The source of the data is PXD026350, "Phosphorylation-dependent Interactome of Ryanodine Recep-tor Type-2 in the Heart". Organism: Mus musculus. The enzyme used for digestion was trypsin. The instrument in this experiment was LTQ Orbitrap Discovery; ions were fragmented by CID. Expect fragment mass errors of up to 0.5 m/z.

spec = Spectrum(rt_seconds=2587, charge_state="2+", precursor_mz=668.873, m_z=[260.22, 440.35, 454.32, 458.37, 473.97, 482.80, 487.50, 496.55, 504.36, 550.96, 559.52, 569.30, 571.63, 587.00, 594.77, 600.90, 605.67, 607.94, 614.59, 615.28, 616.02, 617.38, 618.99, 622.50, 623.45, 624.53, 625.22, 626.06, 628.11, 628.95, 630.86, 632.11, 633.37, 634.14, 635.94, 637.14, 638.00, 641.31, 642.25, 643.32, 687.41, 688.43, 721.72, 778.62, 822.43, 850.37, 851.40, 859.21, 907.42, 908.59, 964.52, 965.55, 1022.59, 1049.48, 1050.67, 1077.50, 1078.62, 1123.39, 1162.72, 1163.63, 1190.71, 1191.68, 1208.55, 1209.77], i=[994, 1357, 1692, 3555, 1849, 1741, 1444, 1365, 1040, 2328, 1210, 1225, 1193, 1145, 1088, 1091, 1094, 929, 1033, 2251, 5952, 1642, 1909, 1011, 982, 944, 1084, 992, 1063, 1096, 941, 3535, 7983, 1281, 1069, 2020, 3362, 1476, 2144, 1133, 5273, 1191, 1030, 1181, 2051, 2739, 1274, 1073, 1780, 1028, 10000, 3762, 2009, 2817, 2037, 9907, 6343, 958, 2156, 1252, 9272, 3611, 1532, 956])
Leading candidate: (cam)-RTPFGAYGGLLK - weak
Measured neutral mass: 1335.731 Da
Peak annotations:
b9 964.52
b10 1077.50
b11 1190.71
b10 isotope 1078.62
b6 687.41
b9 isotope 965.55
b11 isotope 1191.68
b7 850.37
y10 1022.59
b8 907.42
y5 487.50
b7 isotope 851.40
b4 559.52
b6 isotope 688.43
y8 778.62
b8 isotope 908.59
y2 260.22